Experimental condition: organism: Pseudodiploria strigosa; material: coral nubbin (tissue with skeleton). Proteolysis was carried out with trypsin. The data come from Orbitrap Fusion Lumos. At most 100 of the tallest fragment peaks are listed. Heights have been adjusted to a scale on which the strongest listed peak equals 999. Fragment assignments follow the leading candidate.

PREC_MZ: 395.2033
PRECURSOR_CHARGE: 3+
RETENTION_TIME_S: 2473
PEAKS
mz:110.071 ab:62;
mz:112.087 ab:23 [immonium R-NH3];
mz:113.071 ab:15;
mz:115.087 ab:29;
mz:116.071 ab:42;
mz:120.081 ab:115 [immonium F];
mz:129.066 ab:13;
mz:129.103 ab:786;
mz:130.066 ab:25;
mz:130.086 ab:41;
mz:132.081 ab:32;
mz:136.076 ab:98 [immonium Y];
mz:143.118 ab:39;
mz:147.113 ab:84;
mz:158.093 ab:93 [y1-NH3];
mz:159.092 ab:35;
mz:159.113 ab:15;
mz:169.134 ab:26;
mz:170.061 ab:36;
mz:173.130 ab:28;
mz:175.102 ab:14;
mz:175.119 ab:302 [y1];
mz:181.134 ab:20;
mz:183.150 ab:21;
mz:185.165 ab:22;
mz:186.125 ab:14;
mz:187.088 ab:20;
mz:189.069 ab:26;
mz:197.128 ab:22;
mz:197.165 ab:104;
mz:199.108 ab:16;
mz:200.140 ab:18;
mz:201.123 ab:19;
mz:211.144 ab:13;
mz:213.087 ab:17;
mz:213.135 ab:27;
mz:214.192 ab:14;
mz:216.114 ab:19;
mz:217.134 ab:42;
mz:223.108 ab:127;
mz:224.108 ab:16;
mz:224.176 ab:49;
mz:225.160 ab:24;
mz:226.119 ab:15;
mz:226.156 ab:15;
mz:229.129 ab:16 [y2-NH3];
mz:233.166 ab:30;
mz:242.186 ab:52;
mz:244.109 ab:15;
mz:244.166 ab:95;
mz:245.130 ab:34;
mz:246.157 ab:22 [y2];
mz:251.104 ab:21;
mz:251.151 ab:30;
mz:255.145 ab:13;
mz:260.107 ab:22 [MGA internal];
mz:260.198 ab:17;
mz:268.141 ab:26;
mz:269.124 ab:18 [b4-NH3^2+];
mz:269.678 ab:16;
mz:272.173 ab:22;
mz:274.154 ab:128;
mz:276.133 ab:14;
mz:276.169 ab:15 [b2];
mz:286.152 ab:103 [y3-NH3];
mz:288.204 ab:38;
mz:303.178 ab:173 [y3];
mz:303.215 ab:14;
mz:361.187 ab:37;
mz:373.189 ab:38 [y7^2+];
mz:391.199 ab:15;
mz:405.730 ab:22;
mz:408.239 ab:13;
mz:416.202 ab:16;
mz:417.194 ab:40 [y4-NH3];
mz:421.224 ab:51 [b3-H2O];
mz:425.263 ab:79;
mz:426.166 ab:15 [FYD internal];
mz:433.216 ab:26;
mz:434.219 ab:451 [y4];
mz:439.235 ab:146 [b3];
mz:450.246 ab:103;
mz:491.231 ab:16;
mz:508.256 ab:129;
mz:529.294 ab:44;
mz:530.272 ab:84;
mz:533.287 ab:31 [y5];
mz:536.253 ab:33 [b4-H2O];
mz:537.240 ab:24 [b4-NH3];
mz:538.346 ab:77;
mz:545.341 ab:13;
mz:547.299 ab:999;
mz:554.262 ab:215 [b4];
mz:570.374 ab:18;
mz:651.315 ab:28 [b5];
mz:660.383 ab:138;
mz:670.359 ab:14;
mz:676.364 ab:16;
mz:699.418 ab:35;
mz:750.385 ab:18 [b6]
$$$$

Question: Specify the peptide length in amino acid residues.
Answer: The peptide has 10 residues.

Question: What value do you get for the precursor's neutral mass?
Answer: Computed: 1182.588 Da. Method: (m/z − 1.00728) × 3.

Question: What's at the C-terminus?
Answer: R = arginine.

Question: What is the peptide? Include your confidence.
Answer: KFYDPVMGAR
Confidence in the match: almost certain, 99%

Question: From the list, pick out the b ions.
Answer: b2, b3, b4, b5 and b6.

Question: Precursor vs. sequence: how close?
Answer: The m/z should be 395.2025 in theory, so the error is +2.1 ppm.

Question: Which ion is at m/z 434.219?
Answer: The peak at m/z 434.219 belongs to y4, i.e. the last 4 residues (MGAR), charge 1+.